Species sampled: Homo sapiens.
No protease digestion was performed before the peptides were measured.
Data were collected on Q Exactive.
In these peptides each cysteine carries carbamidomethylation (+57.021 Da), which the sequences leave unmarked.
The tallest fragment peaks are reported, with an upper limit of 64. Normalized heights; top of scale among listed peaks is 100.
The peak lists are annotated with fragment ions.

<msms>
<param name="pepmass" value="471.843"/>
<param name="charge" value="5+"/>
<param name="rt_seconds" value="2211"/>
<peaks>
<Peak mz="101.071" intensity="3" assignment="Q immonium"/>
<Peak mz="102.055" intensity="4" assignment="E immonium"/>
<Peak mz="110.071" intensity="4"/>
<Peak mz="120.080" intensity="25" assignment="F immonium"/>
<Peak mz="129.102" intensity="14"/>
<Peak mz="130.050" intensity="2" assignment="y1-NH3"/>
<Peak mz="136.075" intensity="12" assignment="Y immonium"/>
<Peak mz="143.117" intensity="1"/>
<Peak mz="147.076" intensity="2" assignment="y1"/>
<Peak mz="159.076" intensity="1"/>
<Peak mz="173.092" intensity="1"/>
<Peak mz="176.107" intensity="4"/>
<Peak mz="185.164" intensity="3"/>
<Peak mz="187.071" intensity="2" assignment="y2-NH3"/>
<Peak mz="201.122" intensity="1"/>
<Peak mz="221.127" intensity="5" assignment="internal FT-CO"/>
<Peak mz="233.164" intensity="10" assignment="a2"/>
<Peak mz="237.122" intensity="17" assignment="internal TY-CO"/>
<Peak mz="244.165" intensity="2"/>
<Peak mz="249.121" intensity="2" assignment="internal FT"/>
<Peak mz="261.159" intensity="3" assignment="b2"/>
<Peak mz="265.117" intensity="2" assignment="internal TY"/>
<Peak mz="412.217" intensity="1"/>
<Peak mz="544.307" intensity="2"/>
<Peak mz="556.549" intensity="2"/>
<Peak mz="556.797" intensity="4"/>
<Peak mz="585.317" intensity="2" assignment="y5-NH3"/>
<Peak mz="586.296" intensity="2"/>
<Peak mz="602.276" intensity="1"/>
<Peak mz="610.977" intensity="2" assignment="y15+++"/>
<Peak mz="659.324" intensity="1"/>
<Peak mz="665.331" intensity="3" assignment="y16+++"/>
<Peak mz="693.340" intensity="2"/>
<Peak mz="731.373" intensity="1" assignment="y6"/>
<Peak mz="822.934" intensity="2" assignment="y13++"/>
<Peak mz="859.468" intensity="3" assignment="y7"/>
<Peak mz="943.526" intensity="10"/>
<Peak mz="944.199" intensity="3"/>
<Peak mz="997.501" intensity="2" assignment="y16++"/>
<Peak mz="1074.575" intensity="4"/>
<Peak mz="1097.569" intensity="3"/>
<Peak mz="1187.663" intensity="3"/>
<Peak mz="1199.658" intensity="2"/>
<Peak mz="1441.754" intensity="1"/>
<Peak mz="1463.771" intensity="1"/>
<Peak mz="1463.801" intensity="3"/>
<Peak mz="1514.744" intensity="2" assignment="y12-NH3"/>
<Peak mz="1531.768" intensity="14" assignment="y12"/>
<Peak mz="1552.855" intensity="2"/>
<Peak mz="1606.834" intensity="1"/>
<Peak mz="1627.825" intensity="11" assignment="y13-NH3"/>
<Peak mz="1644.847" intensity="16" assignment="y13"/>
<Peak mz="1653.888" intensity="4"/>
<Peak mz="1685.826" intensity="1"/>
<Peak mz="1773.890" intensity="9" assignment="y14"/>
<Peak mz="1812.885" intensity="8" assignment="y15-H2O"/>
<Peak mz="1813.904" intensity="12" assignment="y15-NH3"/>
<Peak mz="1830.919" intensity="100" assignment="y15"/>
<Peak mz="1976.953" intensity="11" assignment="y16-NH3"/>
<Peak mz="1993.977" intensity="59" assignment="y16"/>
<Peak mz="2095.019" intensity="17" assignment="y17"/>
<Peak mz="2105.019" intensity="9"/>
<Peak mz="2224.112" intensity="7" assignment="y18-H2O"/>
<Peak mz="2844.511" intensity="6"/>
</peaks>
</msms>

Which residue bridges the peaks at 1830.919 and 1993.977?
The match is tyrosine (Y): gap 163.058, residue mass 163.063.

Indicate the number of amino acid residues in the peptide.
Residues: 19.

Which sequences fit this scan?
IFTYGELQRMQEKERNKGQ (firm)